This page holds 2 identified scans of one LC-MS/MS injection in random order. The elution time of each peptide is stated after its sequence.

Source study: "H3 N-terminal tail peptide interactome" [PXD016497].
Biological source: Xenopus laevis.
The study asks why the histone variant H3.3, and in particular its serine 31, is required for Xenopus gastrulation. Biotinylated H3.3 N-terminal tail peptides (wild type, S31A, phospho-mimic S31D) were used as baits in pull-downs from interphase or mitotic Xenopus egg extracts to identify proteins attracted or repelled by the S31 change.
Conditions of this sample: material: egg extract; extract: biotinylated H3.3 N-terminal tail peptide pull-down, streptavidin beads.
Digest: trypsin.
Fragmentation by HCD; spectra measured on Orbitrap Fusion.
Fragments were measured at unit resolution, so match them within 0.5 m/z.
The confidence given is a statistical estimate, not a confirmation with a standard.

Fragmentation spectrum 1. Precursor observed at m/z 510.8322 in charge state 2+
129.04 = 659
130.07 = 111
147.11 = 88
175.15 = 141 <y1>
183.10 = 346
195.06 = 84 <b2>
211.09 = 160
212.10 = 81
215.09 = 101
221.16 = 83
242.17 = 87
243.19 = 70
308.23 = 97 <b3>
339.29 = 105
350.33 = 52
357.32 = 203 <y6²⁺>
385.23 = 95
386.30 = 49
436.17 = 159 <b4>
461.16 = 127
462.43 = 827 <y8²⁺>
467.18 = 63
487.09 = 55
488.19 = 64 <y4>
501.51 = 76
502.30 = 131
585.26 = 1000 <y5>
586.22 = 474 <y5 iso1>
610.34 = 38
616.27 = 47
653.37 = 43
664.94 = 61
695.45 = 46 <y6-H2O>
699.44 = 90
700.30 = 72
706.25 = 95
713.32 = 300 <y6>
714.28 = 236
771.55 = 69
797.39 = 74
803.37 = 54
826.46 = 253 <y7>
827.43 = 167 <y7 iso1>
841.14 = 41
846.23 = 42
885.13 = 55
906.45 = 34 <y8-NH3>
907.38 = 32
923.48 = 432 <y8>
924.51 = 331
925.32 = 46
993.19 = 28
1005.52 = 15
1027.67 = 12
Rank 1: PPIKPIISR
Estimated probability: 0.99
RT (min): 41.6

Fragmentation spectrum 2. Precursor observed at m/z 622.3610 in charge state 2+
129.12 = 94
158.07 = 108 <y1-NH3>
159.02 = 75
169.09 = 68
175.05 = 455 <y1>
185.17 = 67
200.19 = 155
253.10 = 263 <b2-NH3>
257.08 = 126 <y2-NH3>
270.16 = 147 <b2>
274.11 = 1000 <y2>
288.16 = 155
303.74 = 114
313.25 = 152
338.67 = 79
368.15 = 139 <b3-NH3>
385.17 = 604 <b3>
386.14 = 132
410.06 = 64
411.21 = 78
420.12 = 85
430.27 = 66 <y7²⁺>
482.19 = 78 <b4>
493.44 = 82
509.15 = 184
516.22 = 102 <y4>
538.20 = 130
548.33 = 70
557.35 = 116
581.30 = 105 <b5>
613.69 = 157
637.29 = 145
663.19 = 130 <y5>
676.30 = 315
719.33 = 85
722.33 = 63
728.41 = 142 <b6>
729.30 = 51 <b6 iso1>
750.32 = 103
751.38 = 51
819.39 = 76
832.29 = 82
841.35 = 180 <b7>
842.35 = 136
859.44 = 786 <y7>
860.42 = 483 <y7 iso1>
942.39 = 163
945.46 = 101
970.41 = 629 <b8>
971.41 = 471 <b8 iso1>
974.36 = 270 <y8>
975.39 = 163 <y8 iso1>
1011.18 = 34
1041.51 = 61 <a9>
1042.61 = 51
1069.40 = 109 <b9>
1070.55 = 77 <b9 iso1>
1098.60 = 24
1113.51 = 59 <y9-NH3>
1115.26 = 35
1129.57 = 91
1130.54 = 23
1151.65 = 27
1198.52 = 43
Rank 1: LRDPVFLEVR
Estimated probability: 0.99
RT (min): 51.6